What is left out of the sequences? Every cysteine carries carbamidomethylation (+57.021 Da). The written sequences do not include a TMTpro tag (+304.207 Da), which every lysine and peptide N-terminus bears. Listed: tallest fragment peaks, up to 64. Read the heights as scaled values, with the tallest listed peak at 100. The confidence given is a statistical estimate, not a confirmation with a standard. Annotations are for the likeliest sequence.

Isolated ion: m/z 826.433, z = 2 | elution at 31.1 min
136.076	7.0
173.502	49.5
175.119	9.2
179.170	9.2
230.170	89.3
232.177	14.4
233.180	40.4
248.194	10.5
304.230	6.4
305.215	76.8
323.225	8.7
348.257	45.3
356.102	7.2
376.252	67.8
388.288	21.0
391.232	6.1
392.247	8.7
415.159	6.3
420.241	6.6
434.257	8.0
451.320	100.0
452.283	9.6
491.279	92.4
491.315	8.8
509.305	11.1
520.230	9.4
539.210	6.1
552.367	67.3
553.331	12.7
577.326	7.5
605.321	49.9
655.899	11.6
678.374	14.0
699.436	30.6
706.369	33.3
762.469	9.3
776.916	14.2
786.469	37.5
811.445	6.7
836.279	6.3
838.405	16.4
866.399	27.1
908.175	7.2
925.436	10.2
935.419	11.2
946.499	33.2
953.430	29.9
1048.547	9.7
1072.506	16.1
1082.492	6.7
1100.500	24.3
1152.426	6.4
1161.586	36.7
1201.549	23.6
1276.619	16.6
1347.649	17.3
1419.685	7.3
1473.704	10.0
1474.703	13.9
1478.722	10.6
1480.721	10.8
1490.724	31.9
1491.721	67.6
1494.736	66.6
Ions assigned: 305.215 is tag ion | 348.257 is a_1+ | 376.252 is b_1+ | 451.320 is y_1+ | 491.279 is b_2+ | 552.367 is y_2+ | 577.326 is a_3+ | 605.321 is b_3+ | 678.374 is a_4+ | 699.436 is y_3+ | 706.369 is b_4+ | 786.469 is y_4+ | 838.405 is a_5+ | 866.399 is b_5+ | 925.436 is a_6+ | 935.419 is b_6-H2O+ | 946.499 is y_5+ | 953.430 is b_6+ | 1072.506 is a_7+ | 1082.492 is b_7-H2O+ | 1100.500 is b_7+ | 1161.586 is y_7+ | 1201.549 is b_8+ | 1276.619 is y_8+
Top hit: ADNTCSFTK
Assignment confidence: 0.99
PTMs: only the fixed ones | Molecular formula: C58[13C]14H116N14[15N]4O23S | Monoisotopic mass: 1650.8533 Da | Bond coverage: 8 of 8 | Protein's organism: Rattus norvegicus | Neutral mass: 1650.851 Da | Order taken from the database: none

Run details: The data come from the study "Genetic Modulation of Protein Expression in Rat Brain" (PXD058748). This sample is of Rattus norvegicus origin. Sample details: material: whole brain. Proteins were digested with trypsin. Run on Orbitrap Fusion, fragmented with HCD.